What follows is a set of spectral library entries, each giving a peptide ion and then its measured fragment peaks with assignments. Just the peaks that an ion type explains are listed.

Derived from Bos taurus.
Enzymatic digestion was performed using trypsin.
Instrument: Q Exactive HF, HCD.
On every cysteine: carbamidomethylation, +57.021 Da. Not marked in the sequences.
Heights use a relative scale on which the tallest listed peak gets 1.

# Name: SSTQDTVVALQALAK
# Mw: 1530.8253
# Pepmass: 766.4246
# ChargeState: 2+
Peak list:
129.102(0.22) (y1-H2O)
147.076(0.21) (a2)
147.113(0.29) (y1)
175.070(0.18) (b2)
201.123(0.27) (y2-NH3)
212.102(0.20) (int TQ-H2O)
218.150(0.26) (y2)
230.114(0.31) (int TQ)
244.092(0.20) (int QD)
258.109(0.29) (b3-H2O)
345.140(0.25) (int TQD)
384.224(0.22) (int ALQA)
402.270(0.27) (y4)
530.329(0.17) (y5)
643.413(0.30) (y6)
714.448(0.76) (y7)
813.517(1.00) (y8)
912.587(0.41) (y9)
1013.637(0.42) (y10)
1128.657(0.56) (y11)
Match confidence: confident, 99%

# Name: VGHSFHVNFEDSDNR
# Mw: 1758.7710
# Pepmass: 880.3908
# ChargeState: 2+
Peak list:
110.071(0.57) (immonium H)
175.119(0.30) (y1)
289.162(1.00) (y2)
294.156(0.43) (b3)
381.189(0.34) (b4)
491.221(0.59) (y4)
510.245(0.24) (b5-H2O)
528.253(0.23) (b5)
606.244(0.21) (y5)
665.309(0.35) (b6)
733.820(0.17) (y12++)
736.388(0.15) (a7)
764.386(0.28) (b7)
802.340(0.37) (y13++)
830.871(0.19) (y14++)
871.399(0.31) (p-H2O++)
871.897(0.43) (p-H2O++ 13C)
996.398(0.81) (y8)
1095.466(0.71) (y9)
1232.524(0.91) (y10)
1379.591(0.45) (y11)
1466.627(0.50) (y12)
1471.601(0.20) (b13)
Match confidence: confident, 99%

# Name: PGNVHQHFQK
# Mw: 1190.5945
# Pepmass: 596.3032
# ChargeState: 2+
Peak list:
110.071(0.47) (immonium H)
129.102(0.71) (y1-H2O)
130.085(0.25) (y1-NH3)
147.112(0.46) (y1)
155.081(0.48) (b2)
237.136(0.24) (int VH)
257.162(0.31) (y2-H2O)
258.143(0.61) (y2-NH3)
266.125(0.21) (int HQ)
269.125(1.00) (b3)
275.174(0.27) (y2)
340.199(0.52) (a4)
368.192(0.33) (b4)
385.688(0.33) (b7++)
422.239(0.32) (y3)
459.225(0.32) (b8++)
505.252(0.30) (b5)
523.258(0.24) (b9++)
559.299(0.43) (y4)
587.788(0.21) (p-NH3++)
633.311(0.36) (b6)
670.334(0.26) (y5-NH3)
687.359(0.31) (y5)
742.380(0.21) (a7)
770.371(0.47) (b7)
824.414(0.75) (y6)
917.441(0.35) (b8)
1094.552(0.26) (y9)
Match confidence: confident, 99%